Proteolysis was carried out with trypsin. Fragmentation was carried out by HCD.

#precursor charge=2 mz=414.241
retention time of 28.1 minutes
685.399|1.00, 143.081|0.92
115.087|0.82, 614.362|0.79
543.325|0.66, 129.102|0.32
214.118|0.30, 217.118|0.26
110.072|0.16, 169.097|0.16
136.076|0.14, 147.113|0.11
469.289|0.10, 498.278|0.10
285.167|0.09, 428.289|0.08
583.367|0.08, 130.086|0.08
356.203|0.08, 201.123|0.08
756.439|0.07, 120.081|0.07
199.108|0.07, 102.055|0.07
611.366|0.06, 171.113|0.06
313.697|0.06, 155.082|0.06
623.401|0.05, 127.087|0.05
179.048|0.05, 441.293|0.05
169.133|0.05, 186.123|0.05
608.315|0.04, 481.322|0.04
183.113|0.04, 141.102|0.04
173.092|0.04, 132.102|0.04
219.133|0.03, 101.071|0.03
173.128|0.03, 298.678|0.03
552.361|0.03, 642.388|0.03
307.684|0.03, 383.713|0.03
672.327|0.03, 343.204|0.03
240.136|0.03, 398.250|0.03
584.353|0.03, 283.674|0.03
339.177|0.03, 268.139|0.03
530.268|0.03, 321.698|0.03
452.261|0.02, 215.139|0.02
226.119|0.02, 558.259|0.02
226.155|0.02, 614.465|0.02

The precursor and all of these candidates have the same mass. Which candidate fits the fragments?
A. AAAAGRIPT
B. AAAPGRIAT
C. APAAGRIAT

AAAAGRIPT, option A.

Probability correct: 0.99
What each peak is: y2 = 217.12 | y5 = 543.33 | y6 = 614.36 | y6²⁺ = 307.68 | y7 = 685.40 | y7²⁺ = 343.20 | y8 = 756.44 | b2 = 143.08 | b3 = 214.12 | b6 = 498.28 | b7 = 611.37 | y1-H2O = 102.06 | y2-H2O = 199.11 | y6-H2O²⁺ = 298.68 | a2 = 115.09 | a3 = 186.12 | a7 = 583.37 | AGR internal = 285.17 | AAGR internal = 356.20 | AGRI internal = 398.25